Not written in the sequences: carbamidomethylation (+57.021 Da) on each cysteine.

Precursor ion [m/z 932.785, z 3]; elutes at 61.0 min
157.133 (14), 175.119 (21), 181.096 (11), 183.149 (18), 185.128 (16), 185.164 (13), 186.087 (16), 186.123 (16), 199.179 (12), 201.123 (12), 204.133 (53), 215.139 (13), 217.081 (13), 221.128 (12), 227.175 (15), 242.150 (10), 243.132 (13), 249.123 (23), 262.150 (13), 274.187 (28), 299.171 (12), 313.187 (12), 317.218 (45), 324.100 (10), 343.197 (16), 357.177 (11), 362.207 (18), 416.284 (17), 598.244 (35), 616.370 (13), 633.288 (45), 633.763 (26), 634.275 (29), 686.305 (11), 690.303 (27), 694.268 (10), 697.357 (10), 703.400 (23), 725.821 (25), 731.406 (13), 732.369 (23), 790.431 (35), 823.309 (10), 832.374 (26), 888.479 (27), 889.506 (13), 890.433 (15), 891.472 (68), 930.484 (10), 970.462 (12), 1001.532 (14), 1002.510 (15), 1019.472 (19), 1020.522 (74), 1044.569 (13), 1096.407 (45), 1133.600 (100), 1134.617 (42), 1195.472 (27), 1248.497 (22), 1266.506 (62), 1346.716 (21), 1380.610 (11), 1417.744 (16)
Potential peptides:
1. TDSEGGFESDAVAIANVLETSSAEVIGK - 0.99
Elemental formula: C118H190N30O48
Matched intensity: 55%
Order taken from the database: T1-D2, S3-F7, S9-A11, N16-V17, A23-E24, G27-K28
Identified fragments: y(11) at 1133.600, y(10) at 1020.522, y(9) at 891.472, b(13) at 1266.506, y(2) at 204.133, b(11) at 1096.407, y(3) at 317.218, y(8) at 790.431, b(12) at 1195.472, y(7) at 703.400, b(13)-H2O at 1248.497, y(13) at 1346.716, y(4) at 416.284, y(7)-H2O++ at 343.197, y(14) at 1417.744, y(2)-H2O at 186.123, int(AI) at 185.128, int(AN) at 186.087, y(10)-H2O at 1002.510, int(AI-CO) at 157.133, y(6) at 616.370, int(LE) at 243.132, b(2) at 217.081, int(LE-CO) at 215.139, int(IAN) at 299.171, int(DAVA) at 357.177, int(AVA) at 242.150, b(7) at 694.268, b(8) at 823.309

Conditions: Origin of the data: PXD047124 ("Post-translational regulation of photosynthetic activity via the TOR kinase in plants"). Sample organism: Nicotiana benthamiana. Experimental condition: material: leaf; treatment: biotin labelling; time: 30 min; extract: streptavidin enrichment of biotinylated proteins. The enzyme used for digestion was trypsin. Spectra were acquired by HCD fragmentation; the instrument was Q Exactive.